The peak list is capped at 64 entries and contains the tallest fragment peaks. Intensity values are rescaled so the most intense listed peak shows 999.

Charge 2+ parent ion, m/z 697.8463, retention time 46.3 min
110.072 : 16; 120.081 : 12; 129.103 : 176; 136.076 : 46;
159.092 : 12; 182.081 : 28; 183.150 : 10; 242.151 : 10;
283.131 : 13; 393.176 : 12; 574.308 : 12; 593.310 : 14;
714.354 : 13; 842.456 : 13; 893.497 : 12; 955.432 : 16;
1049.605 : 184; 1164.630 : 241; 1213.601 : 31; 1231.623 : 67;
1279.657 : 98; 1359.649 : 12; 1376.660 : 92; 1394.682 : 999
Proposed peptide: DDDRRWKAGLY
Certainty: 0.99
Formula: C61H91N19O19 | Monoisotopic mass: 1393.6739 Da | Precursor error: +3.0 ppm | Share of listed intensity explained: 79% | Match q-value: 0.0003 | Source protein: Fatty acid synthase (FASN, P49327) | Residues: 35-45 | Organism: Homo sapiens
Annotation: y1 at 182.081 | y7 at 893.497 | y8 at 1049.605 | y9 at 1164.630 | y10 at 1279.657 | b10 at 1213.601 | y9-NH3++ at 574.308 | b7-NH3 at 955.432 | parent at 1394.682 | int. AGL at 242.151 | imm(Y) at 136.076 | imm(W) at 159.092

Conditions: Sample species: Homo sapiens. Recorded for this sample: extract: MHC class I immunoprecipitated peptides. Protease treatment was omitted before the peptides were measured. Mass spectrometer: orbitrap.